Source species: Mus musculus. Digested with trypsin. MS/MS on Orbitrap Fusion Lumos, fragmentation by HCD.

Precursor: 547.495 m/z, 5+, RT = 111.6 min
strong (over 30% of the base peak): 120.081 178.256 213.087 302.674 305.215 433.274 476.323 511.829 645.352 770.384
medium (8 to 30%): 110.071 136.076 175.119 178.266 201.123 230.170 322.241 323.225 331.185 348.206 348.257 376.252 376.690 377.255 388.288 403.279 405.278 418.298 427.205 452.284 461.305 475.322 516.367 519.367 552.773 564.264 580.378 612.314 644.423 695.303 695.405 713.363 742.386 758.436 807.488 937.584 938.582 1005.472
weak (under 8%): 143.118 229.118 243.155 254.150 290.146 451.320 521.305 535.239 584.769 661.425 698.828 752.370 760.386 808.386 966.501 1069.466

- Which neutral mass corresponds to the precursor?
  With 1.00728 as the proton mass, (m/z − 1.00728) × 5 = 2732.439 Da.

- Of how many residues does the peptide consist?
  A total of 17 residues.

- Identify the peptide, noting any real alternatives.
  (+304.21)-QPDLFK(+304.21)DIVNM(+15.99)LMHHDR - 0.99

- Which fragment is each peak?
  110.071 → imm H
120.081 → imm F
175.119 → y1
290.146 → y2
305.215 → tag ion
405.278 → a1
427.205 → y3
433.274 → b1
535.239 → y8^2
552.773 → y9-CH4SO^2
564.264 → y4
584.769 → y9^2
645.352 → b3
695.303 → y5
695.405 → int(FK(+304.21)D)
698.828 → y11^2
758.436 → b4
808.386 → y6
1005.472 → y8-CH4SO
1069.466 → y8